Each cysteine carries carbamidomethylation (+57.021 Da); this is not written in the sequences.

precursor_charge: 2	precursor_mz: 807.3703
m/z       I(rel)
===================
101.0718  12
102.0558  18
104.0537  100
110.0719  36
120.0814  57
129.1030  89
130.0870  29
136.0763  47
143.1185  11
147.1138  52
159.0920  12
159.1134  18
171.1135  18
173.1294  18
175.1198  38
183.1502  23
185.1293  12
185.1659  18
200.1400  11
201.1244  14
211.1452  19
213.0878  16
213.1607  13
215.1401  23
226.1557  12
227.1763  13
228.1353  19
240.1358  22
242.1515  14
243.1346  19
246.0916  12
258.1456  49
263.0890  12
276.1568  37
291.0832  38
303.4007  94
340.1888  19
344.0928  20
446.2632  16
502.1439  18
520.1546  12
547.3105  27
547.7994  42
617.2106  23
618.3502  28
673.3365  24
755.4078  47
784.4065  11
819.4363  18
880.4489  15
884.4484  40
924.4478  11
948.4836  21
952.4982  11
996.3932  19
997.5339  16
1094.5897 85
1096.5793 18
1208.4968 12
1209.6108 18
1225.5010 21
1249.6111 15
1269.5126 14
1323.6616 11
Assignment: (fo)-MMNDPLEHATGIEK (confidence 65%); or something unlisted (confidence 35%)
Measured neutral mass: 1612.726 Da
Marked peaks: [(102.06, "Imm-E"), (104.05, "Imm-M"), (110.07, "Imm-H"), (129.10, "y1-H2O+"), (130.09, "y1-NH3+"), (143.12, "int GI-CO"), (147.11, "y1+"), (171.11, "int GI"), (183.15, "int PL-CO"), (211.15, "int PL"), (213.09, "int DP"), (215.14, "int LE-CO"), (243.13, "int LE"), (246.09, "int MN"), (258.15, "y2-H2O+"), (263.09, "a2+"), (276.16, "y2+"), (291.08, "b2+"), (340.19, "int PLE"), (446.26, "y4+"), (502.14, "b4-H2O+"), (520.15, "b4+"), (547.31, "y5+"), (547.80, "y10++"), (617.21, "b5+"), (618.35, "y6+"), (755.41, "y7+"), (884.45, "y8+"), (996.39, "b8+"), (997.53, "y9+"), (1094.59, "y10+"), (1209.61, "y11+"), (1225.50, "b11+"), (1323.66, "y12+")]

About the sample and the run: Organism: Drosophila melanogaster. Peptides were generated by digestion with trypsin. The fragments were produced by HCD.